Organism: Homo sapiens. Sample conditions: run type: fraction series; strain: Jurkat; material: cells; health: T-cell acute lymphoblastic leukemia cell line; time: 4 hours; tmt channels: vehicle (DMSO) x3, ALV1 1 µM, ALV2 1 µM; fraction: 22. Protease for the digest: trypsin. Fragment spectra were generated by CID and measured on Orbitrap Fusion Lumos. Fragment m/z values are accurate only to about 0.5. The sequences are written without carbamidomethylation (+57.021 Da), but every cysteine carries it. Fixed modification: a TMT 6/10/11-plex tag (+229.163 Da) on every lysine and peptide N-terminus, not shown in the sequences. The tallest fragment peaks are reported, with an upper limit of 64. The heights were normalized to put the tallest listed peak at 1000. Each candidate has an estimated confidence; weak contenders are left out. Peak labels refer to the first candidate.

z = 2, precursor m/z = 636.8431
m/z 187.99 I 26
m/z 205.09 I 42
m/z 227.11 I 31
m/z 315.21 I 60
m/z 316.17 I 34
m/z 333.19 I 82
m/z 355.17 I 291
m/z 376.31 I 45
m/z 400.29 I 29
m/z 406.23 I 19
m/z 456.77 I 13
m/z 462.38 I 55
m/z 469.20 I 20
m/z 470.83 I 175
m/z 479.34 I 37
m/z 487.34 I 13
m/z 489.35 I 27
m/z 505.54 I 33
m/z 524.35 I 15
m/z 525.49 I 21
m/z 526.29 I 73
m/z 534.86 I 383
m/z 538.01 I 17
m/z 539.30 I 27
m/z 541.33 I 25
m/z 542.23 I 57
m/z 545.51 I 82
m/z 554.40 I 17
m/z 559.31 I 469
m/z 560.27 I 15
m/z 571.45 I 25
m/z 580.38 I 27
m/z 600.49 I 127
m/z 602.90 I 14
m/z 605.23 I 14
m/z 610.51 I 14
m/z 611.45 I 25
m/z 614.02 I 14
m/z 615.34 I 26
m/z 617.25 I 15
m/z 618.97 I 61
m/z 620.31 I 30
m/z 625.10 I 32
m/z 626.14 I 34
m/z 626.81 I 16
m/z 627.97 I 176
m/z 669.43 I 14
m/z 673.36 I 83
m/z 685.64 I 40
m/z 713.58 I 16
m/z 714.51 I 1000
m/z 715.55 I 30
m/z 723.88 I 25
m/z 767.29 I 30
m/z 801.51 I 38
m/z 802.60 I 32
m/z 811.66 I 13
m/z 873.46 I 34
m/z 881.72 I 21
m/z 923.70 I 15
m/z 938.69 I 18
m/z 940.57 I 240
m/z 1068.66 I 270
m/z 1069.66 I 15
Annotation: 205.09 [y1+]; 315.21 [y2-H2O+]; 333.19 [y2+]; 400.29 [b2+]; 462.38 [y3+]; 541.33 [y4-H2O+]; 542.23 [y4-NH3+]; 559.31 [y4+]; 560.27 [y4+ M+1]; 600.49 [b4+]; 627.97 [parent-H2O++]; 673.36 [y5+]; 714.51 [b5+]; 715.55 [b5+ M+1]; 873.46 [y7+]; 940.57 [b7+]; 1068.66 [b8+]; 1069.66 [b8+ M+1]
ID: GISLNPEQW (99%)
Modified residues: only the fixed ones
Formula: C55[13C]4H90N13[15N]O17
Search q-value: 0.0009
From protein: Activated RNA polymerase II transcriptional coactivator p15 (SUB1, P53999)
Protein positions: 102-110
Organism: Homo sapiens